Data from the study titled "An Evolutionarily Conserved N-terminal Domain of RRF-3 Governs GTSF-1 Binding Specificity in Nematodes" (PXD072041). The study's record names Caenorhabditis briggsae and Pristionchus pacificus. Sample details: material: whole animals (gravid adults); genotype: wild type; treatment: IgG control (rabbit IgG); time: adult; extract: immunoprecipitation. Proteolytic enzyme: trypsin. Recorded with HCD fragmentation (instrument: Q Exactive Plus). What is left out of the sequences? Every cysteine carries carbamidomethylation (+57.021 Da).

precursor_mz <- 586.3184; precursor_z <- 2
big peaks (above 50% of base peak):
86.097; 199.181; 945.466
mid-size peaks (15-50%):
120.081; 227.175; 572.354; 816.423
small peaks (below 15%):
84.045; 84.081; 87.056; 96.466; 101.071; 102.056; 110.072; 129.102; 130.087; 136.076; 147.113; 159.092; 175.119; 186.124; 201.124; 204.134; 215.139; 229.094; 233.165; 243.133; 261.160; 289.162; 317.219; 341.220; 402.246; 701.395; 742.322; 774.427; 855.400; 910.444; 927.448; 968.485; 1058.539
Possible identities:
- LLEDEGIINR - 0.99
PTMs: none; Mass error: -1.9 ppm; Intensity explained: 72%; Neutral mass: 1170.622 Da; Order not fixed by the main ion series: G6-I7
Peak identities: {"y1": 175.12, "y2": 289.16, "y3": 402.25, "y5": 572.35, "y6": 701.40, "y7": 816.42, "y8": 945.47, "b2": 227.18, "y8-H2O": 927.45, "a2": 199.18, "internal LE-CO": 215.14, "internal LE": 243.13, "internal IIN": 341.22, "Imm-E-H2O": 84.05, "Imm-L/I": 86.10, "Imm-N": 87.06, "Imm-E": 102.06}